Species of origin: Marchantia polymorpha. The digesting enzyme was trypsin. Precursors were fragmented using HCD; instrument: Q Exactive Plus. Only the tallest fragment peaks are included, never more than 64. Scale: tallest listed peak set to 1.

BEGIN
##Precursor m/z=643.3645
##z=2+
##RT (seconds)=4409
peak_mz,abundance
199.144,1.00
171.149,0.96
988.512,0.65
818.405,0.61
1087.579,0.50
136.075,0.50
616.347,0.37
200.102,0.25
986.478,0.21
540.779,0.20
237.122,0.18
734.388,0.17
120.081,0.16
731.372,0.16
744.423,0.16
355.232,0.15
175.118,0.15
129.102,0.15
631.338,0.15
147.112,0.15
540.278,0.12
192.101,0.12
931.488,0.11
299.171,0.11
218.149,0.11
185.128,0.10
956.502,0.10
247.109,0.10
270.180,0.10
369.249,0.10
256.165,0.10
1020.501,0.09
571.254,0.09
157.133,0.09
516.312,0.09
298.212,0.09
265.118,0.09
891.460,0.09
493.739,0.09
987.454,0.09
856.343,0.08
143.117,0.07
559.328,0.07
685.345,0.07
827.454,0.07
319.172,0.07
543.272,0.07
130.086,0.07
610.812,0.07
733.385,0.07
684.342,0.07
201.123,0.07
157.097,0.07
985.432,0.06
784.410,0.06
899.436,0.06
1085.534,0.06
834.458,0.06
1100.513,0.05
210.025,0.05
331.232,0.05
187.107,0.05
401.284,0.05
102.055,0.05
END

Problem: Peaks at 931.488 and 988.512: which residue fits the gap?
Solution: The interval measures 57.024 and matches glycine (G), residue mass 57.021.

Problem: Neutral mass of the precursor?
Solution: Evaluating 2 × (m/z − 1.00728) gives 1284.714 Da.

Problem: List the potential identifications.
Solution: VVVGISDGPMLAK - 99%

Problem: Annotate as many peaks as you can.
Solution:
- y(1), 147.112
- y(2), 218.149
- y(3), 331.232
- y(5), 559.328
- y(6), 616.347
- y(7), 731.372
- y(8), 818.405
- y(9), 931.488
- y(10), 988.512
- y(11), 1087.579
- b(2), 199.144
- b(3), 298.212
- b(4), 355.232
- y(1)-H2O, 129.102
- y(1)-NH3, 130.086
- y(2)-NH3, 201.123
- a(2), 171.149
- VG internal, 157.097
- LA-CO internal, 157.133
- LA internal, 185.128
- VVG internal, 256.165
- VGI internal, 270.180
- VVGI internal, 369.249
Apparently also in the isolation window: YTEM[Oxidation]LDDIIR [z=2] - y(1) 175.118, b(2) 265.118, y(3) 401.284, y(4) 516.312, y(5) 631.338, y(6) 744.423, y(7) 891.460, y(8) 1020.501